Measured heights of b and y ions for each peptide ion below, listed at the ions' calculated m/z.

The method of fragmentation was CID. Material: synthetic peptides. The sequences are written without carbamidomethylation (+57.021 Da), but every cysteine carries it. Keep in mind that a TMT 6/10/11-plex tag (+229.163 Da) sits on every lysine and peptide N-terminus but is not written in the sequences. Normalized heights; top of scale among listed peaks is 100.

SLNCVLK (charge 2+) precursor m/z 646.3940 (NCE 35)
975.586 = 12 y6+
916.512 = 35 b6+
862.502 = 35 y5+
803.428 = 29 b5+
748.459 = 29 y4+
704.360 = 100 b4+
588.428 = 24 y3+
544.329 = 29 b3+
489.360 = 53 y2+
488.297 = 29 y6++
431.755 = 6 y5++
430.286 = 18 b2+
376.276 = 82 y1+
317.202 = 29 b1+

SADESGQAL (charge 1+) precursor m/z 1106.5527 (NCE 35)
975.458 = 95 b8+
904.421 = 100 b7+
790.358 = 1 y8+
776.362 = 18 b6+
719.321 = 20 y7+
632.309 = 28 b4+
604.294 = 5 y6+
503.266 = 62 b3+
388.219 = 6 y4+
317.202 = 2 b1+

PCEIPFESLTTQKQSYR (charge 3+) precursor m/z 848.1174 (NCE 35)
1813.965 = 10 y13+
1569.843 = 2 y11+
1504.755 = 2 b11+
1440.801 = 7 y10+
1403.708 = 5 b10+
1353.769 = 10 y9+
1302.660 = 7 b9+
1240.685 = 16 y8+
1189.576 = 8 b8+
1184.617 = 74 b16++
1139.637 = 15 y7+
1108.565 = 13 y16++
1102.544 = 38 b7+
1059.569 = 23 b14++
1038.589 = 13 y6+
1028.549 = 16 y15++
995.540 = 25 b13++
973.501 = 20 b6+
964.028 = 59 y14++
910.531 = 13 y5+
907.486 = 82 y13++
826.433 = 34 b5+
785.425 = 23 y11++
729.380 = 100 b4+
720.904 = 75 y10++
677.388 = 15 y9++
620.846 = 15 y8++
616.296 = 61 b3+
570.322 = 13 y7++
553.273 = 8 y4+
519.798 = 7 y6++
487.254 = 8 b2+
455.769 = 3 y5++
425.214 = 5 y3+
338.182 = 5 y2+

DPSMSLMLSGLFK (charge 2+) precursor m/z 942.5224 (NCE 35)
1539.848 = 100 y12+
1508.769 = 16 b12+
1442.795 = 6 y11+
1361.701 = 19 b11+
1355.763 = 9 y10+
1248.617 = 11 b10+
1224.722 = 33 y9+
1191.595 = 17 b9+
1137.690 = 19 y8+
1104.563 = 36 b8+
1024.606 = 42 y7+
991.479 = 46 b7+
893.566 = 49 y6+
860.439 = 27 b6+
780.482 = 67 y5+
770.427 = 3 y12++
747.354 = 21 b5+
693.450 = 38 y4+
678.385 = 1 y10++
660.322 = 13 b4+
636.428 = 9 y3+
529.282 = 9 b3+
523.344 = 30 y2+
442.250 = 2 b2+
376.276 = 20 y1+
345.197 = 45 b1+

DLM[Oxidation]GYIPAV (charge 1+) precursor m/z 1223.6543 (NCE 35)
1106.575 = 10 b8+
1035.538 = 1 b7+
938.485 = 100 b6+
825.401 = 34 b5+
662.338 = 2 b4+
605.317 = 2 b3+
458.281 = 1 b2+

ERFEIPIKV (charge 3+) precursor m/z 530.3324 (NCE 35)
1114.646 = 1 b7+
1074.676 = 1 y7+
927.608 = 1 y6+
904.509 = 14 b5+
798.565 = 14 y5+
791.425 = 7 b4+
736.456 = 1 b8++
685.481 = 63 y4+
615.892 = 3 y8++
588.428 = 11 y3+
557.827 = 10 b7++
515.314 = 7 b2+
501.285 = 11 b6++
475.344 = 30 y2+
452.758 = 30 b5++
399.786 = 2 y5++
396.216 = 100 b4++
359.213 = 3 b1+
343.244 = 16 y4++
331.695 = 5 b3++
258.161 = 9 b2++